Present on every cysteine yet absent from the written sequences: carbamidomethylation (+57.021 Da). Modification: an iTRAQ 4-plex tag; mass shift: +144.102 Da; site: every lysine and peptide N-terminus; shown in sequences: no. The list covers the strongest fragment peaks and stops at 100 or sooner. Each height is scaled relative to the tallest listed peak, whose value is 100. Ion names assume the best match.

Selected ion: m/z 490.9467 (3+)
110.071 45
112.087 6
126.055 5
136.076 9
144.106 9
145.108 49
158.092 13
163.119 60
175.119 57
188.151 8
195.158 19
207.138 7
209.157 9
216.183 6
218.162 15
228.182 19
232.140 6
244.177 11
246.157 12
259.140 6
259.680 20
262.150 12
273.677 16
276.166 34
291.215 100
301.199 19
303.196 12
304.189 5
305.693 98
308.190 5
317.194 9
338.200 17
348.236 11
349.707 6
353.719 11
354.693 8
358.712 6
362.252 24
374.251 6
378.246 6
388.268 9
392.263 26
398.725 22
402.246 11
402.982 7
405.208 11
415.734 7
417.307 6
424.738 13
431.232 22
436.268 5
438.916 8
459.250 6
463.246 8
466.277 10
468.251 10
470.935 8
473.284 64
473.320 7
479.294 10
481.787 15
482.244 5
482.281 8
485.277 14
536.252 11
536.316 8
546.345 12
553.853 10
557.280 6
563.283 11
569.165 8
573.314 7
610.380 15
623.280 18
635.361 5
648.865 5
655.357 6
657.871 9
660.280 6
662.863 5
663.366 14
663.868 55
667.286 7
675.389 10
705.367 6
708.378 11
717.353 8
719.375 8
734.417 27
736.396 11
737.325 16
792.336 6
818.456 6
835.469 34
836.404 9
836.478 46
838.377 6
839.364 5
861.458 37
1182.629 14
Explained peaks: 175.12 y1, 610.38 y3, 305.69 y3(2+), 398.73 y5(2+), 463.25 y6(2+), 417.31 b1, 209.16 b1(2+), 546.35 b2, 273.68 b2(2+), 675.39 b3, 338.20 b3(2+), 861.46 b5, 431.23 b5(2+), 648.87 b7(2+), 158.09 y1-17, 708.38 y4-17, 354.69 y4-17(2+), 485.28 p-17(3+), 112.09 immonium R-17, 136.08 immonium Y, 145.11 tag ion
Leading candidate: KEEADYKR (confidence 0.95)
Molecular formula: C56[13C]9H107N16[15N]3O19
Monoisotopic mass: 1469.8204 Da
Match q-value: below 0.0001
Source protein: Dynein axonemal light chain 4 (Dnal4, Q9DCM4)
Organism: Mus musculus

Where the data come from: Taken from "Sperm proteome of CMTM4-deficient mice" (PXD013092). The sample originates from Mus musculus. Conditions of this sample: material: sperm; itraq mix: Cmtm4 knockout and wild type. Proteolytic enzyme: trypsin. Mass spectrometer used: Q Exactive.